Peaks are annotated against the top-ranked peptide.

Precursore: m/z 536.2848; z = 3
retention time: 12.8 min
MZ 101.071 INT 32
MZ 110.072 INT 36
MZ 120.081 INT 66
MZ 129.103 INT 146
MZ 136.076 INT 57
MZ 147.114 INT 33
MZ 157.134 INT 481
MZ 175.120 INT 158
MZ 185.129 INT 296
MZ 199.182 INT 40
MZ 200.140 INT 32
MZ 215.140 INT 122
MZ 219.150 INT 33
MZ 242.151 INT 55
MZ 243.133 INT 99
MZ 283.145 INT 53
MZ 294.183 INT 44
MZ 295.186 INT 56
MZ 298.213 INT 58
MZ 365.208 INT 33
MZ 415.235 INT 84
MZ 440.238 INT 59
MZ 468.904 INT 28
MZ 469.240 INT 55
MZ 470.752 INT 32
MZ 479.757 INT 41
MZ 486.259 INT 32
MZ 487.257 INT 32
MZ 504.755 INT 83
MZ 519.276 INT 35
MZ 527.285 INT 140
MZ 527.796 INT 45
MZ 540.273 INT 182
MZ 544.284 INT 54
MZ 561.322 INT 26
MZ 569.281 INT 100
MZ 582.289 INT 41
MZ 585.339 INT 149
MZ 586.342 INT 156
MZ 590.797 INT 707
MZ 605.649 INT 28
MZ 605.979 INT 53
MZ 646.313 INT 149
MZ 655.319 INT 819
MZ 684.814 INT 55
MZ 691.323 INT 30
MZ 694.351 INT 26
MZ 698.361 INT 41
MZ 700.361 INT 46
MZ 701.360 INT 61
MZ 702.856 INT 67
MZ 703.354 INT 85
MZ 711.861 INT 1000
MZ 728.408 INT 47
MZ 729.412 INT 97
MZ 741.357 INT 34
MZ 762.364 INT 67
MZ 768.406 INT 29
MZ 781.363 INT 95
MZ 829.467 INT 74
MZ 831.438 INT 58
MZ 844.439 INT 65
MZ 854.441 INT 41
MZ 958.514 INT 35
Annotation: {"y13++": 711.861, "y12++": 655.319, "y11++": 590.797, "a2": 157.134, "b2": 185.129, "y10++": 540.273, "y1": 175.120, "y12-H2O++": 646.313, "internal-LE-CO": 215.140, "y5": 569.281, "internal-LE": 243.133, "y7": 781.363, "y13-NH3++": 703.354, "y9++": 504.755, "y13-H2O++": 702.856, "y4": 440.238, "b3": 298.213, "y8++": 469.240, "y11-NH3++": 582.289, "immonium H": 110.072, "y14++": 768.406}
Candidate peptides:
1. ALLETAARPDEAGHR [99%]
Mods: none
From protein: Uncharacterized protein (DVU_3219, Q725H7)
Neutral mass: 1605.833 Da
Order not shown by the fragments: P9-D10, A12-H14

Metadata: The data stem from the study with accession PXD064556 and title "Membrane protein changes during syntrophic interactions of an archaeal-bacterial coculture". Species listed for the study: Nitratidesulfovibrio vulgaris str. Hildenborough and Methanococcus maripaludis S2. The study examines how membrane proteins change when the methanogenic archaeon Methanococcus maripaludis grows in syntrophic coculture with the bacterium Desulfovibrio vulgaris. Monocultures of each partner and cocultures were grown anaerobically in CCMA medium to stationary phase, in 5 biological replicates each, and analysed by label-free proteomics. The sample: material: whole cells; medium: CCMA medium, anaerobic, 37 °C; time: stationary phase. Proteins were digested with trypsin. Instrument: Orbitrap Exploris 480, HCD.